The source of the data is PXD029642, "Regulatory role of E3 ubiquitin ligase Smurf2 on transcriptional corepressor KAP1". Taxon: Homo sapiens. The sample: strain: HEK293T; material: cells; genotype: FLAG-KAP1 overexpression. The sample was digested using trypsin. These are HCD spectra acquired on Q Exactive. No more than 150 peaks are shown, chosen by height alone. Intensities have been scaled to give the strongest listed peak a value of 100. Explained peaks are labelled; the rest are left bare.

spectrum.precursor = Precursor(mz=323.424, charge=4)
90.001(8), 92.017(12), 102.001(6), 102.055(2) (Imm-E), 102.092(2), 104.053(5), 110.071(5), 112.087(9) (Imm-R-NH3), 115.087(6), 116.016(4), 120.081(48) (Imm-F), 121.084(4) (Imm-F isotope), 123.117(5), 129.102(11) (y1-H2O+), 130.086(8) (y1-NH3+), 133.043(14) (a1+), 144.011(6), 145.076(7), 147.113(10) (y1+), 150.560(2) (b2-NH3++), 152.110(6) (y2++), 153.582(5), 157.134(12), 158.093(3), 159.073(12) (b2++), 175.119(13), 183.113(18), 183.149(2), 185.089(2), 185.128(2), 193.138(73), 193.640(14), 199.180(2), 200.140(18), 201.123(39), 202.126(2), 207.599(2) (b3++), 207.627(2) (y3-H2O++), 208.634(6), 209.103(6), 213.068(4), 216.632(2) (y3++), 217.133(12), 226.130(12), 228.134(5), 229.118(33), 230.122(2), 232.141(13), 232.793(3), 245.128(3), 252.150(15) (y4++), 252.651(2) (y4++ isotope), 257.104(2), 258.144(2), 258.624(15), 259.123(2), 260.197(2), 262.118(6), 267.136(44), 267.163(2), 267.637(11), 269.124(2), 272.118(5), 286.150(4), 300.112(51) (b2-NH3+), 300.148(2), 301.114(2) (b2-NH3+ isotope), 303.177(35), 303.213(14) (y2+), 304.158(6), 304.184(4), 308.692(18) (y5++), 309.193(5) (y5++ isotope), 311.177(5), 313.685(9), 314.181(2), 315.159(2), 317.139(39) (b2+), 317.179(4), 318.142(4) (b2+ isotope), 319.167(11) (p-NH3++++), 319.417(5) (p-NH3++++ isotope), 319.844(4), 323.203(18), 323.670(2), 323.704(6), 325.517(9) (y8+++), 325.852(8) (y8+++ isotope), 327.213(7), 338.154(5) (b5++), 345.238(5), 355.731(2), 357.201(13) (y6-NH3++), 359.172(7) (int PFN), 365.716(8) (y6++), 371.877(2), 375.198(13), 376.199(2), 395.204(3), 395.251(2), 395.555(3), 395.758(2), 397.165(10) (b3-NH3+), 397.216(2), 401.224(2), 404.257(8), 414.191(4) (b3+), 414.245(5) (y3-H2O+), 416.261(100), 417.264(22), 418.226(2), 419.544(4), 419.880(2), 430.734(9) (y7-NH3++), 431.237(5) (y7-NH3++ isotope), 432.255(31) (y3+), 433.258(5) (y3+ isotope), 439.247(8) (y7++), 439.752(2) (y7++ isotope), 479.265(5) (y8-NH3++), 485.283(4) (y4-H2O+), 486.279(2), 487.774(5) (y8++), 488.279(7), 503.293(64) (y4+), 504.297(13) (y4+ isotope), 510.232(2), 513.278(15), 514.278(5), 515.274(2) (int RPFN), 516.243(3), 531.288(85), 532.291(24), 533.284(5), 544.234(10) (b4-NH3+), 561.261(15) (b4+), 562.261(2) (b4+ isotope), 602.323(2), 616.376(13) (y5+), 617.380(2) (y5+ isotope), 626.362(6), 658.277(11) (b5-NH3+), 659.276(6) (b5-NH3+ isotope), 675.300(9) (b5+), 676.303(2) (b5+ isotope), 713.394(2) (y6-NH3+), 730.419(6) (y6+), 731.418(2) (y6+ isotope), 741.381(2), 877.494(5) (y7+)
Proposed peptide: C[Carbamidomethyl]RPFNLAERK
Probability: 99%
PTMs: carbamidomethylation on C1 | Source protein: Kinesin-like protein KIF11 (KIF11, P52732) | Residues: 25-34 | Species: Homo sapiens | Neutral mass: 1289.667 Da | Order taken from the database: C1-R2